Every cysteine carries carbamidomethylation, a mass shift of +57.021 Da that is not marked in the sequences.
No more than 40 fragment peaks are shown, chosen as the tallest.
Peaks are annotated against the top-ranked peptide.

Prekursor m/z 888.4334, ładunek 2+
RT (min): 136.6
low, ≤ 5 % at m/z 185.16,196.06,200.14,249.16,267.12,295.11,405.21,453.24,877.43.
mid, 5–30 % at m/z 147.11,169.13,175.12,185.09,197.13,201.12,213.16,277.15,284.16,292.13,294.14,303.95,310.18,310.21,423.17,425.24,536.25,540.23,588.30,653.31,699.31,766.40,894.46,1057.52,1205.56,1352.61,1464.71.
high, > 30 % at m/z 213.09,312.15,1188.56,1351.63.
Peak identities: y1+ at 147.11; y2+ at 310.18; y4+ at 540.23; y5+ at 653.31; y6+ at 766.40; y7+ at 894.46; y8+ at 1057.52; y9+ at 1188.56; y10+ at 1351.63; y11+ at 1464.71; b2+ at 213.09; b3+ at 312.15; b4+ at 425.24; b5+ at 588.30; y7-NH3+ at 877.43; b3-H2O+ at 294.14; a2+ at 185.09; a3+ at 284.16; int. PV-CO at 169.13; int. VL-CO at 185.16; int. PV at 197.13; int. VL at 213.16; int. LY-CO at 249.16; int. YM-CO at 267.12; int. LY at 277.15; int. YQ at 292.13; int. YM at 295.11; int. PVL at 310.21; int. YQL at 405.21; int. MYQ at 423.17; int. MYQL at 536.25
Rank 1: DPVLYMYQLLDDYK, 0.99
PTMs: none
Calculated mass: 1774.8488 Da
Precursor error: +2.0 ppm
Bonds covered: 11 of 13
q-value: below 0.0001
Precursor neutral mass: 1774.852 Da
Residues whose order the peaks leave open: D1-P2

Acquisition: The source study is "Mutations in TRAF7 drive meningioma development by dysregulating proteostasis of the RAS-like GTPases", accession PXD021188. Organism: Homo sapiens. Experimental condition: material: primary meningeal cells; extract: tryptic digest, total proteome. Protease used: trypsin. The measurements were made on Q Exactive HF.